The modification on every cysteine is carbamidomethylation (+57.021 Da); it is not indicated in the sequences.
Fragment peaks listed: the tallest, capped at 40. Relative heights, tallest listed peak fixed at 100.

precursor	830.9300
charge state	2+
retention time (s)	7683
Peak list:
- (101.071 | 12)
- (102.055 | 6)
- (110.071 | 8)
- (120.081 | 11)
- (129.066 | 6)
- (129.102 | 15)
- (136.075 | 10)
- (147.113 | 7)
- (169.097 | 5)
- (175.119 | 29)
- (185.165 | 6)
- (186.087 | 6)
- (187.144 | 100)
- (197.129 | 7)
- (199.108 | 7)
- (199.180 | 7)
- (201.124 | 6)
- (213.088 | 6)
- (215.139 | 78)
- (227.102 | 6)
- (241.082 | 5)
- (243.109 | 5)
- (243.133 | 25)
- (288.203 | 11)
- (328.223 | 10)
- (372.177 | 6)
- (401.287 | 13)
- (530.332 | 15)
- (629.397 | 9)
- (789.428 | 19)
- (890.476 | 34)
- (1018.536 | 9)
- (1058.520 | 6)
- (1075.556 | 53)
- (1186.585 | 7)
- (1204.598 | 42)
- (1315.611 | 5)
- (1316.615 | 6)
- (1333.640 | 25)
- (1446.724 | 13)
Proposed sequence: TILEEGQTCVELIR
How sure: 0.99
Molecular formula: C70H121N19O25S
Share of listed intensity explained: 83%
Bonds covered: 12 of 13
From protein: Sacsin (SACS, Q9NZJ4)
Protein positions: 806-819
Species: Homo sapiens
Explained peaks:
101.071 immonium Q
102.055 immonium E
175.119 y1
186.087 int(GQ)
187.144 a2
197.129 b2-H2O
215.139 b2
243.133 int(LE)
288.203 y2
328.223 b3
372.177 int(LEE)
401.287 y3
530.332 y4
629.397 y5
789.428 y6
890.476 y7
1018.536 y8
1058.520 y9-NH3
1075.556 y9
1186.585 y10-H2O
1204.598 y10
1316.615 y11-NH3
1333.640 y11
1446.724 y12

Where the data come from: The sample is from Homo sapiens. Conditions of this sample: strain: HUVEC (primary human umbilical vein endothelial cells); material: endothelial cells; treatment: interleukin 1-beta; extract: nuclear protein fraction; method: label-free DDA, Q Exactive. Peptides were produced with trypsin as the protease. How were the ions fragmented? By HCD.